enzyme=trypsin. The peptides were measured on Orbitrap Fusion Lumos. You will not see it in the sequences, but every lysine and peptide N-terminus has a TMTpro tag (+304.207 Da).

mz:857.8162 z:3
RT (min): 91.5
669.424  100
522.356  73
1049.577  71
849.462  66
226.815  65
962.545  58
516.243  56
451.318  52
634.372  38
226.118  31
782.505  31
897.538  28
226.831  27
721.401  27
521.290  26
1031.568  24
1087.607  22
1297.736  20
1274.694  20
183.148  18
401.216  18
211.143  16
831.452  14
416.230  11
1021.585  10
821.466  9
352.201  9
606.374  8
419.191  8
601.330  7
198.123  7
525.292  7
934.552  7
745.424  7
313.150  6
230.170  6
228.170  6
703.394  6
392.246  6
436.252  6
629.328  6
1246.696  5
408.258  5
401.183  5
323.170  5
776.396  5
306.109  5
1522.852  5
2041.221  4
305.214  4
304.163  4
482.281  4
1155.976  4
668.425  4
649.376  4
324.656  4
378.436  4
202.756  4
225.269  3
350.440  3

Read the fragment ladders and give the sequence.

The neutral mass calculated from the precursor m/z 857.8162 and charge 3+ is 2570.427 Da.

The y ions, taken from the C-terminus, build up from water plus a proton (19.018):
y1 451.318: +432.300 = K(+304.21)
y2 522.356: +71.038 = A
y3 669.424: +147.068 = F
y4 782.505: +113.081 = L/I
y5 897.538: +115.033 = D
y6 1087.607: +190.069 = W(+3.99)
y8 1297.736: +210.129 = possibly L/I + P
y10 1522.852: +225.116 = possibly P + Q
Final y -> MH+: 1048.58 = residues not identified by this step

From a start of one proton (1.007), the b ions read from the N-terminal end:
b1 392.246: +391.239 = S with the terminal +304.21
b2 521.290: +129.044 = E
b3 634.372: +113.082 = L/I
b4 721.401: +87.029 = S
b5 849.462: +128.061 = Q
b6 962.545: +113.083 = L/I
b7 1049.577: +87.032 = S
b9 1274.694: +225.117 = possibly P + Q

Reading, N- to C-terminus: SELSQLS{225.117}{210.129}W[Trp->Kynurenin]DLFAK (unresolved stretches are given as masses). Any L could be I.

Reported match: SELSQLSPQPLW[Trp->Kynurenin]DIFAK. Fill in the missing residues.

225.117: PQ, 225.111 by calculation
210.129: PL, 210.137 by calculation
Its calculated mass is 2570.424 Da, and the precursor gives 2570.427.

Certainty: 90%
Fragment matches: 669.424 y3, 522.356 y2, 1049.577 b7, 849.462 b5, 962.545 b6, 516.243 int. PLW[Trp->Kynurenin]D, 451.318 y1, 634.372 b3, 226.118 int. PQ, 782.505 y4, 897.538 y5, 721.401 b4, 521.290 b2, 1031.568 b7-H2O, 1087.607 y6, 1297.736 y8, 1274.694 b9, 183.148 int. PL-CO, 401.216 int. PLW[Trp->Kynurenin], 211.143 int. PL, 831.452 b5-H2O, 1021.585 a7, 821.466 a5, 606.374 a3, 419.191 int. LW[Trp->Kynurenin]D, 198.123 int. PQ-CO, 934.552 a6, 313.150 int. SPQ, 703.394 b4-H2O, 392.246 b1, 436.252 int. PQPL, 629.328 int. PLW[Trp->Kynurenin]DI, 1246.696 a9, 323.170 int. PQP, 776.396 int. PLW[Trp->Kynurenin]DIF, 306.109 int. W[Trp->Kynurenin]D, 1522.852 y10, 305.214 tag ion, 304.163 int. LW[Trp->Kynurenin], 649.376 y8++